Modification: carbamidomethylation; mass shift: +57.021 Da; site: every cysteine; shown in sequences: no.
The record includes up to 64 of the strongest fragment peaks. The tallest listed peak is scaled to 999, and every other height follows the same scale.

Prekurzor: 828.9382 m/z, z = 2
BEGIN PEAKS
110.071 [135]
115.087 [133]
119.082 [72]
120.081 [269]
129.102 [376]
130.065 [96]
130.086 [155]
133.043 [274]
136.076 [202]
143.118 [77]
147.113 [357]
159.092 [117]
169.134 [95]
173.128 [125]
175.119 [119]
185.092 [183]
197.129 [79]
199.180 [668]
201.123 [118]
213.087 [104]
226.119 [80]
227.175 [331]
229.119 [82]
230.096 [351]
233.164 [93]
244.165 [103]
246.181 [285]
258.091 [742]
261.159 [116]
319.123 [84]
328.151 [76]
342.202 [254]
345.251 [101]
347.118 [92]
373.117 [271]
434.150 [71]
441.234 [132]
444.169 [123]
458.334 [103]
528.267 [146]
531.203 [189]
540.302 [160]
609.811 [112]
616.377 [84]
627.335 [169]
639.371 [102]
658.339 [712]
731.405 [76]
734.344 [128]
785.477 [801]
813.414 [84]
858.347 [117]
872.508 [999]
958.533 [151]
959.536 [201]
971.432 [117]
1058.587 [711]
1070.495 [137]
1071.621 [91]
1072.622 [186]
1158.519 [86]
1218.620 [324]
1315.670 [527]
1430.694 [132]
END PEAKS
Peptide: LLDPCWSPTELVVK (99%)
Modifications: only the fixed ones | Chemical formula: C76H121N17O22S | Theoretical neutral mass: 1655.8593 Da | Intensity explained: 75% | Neutral mass: 1655.862 Da | Stretches of unproven order: P8-T9
Peaks accounted for: y1+ +K 147.113; y2+ +V 246.181; y3+ +V 345.251; y4+ +L 458.334; y7+ +PTE 785.477; y8+ +S 872.508; y9+ +W 1058.587; y10+ +C 1218.620; y10++ 609.811; y11+ +P 1315.670; y11++ 658.339; y12+ +D 1430.694; b2+ +LL 227.175; b3+ +D 342.202; b9+ 1070.495; y1-H2O+ 129.102; y1-NH3+ 130.086; a2+ 199.180; internal SP 185.092; internal LD-CO 201.123; internal DP 213.087; internal LD 229.119; internal PC-CO 230.096; internal PC 258.091; internal CW-CO 319.123; internal PTE 328.151; internal CW 347.118; internal DPC 373.117; internal CWS 434.150; internal PTEL 441.234; internal PCW 444.169; internal PCWS 531.203; internal PTELV 540.302; internal PTELVV 639.371; imm C(cam) 133.043; imm W 159.092

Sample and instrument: This sample is of Bos taurus origin. Rod outer segments in LiP buffer, calmodulin titration, 5 min proteinase K or water, boiled, deoxycholate, TCEP/iodoacetamide, trypsin/Lys-C, C18 cleanup; Easy-nLC 1200 C18 120 min gradient, Orbitrap Exploris 480, 41-window DIA; pooled DDA for library. Sample details: material: rod outer segment membranes. Cleavage enzyme: trypsin. How were the spectra acquired? On Orbitrap Exploris 480, using HCD.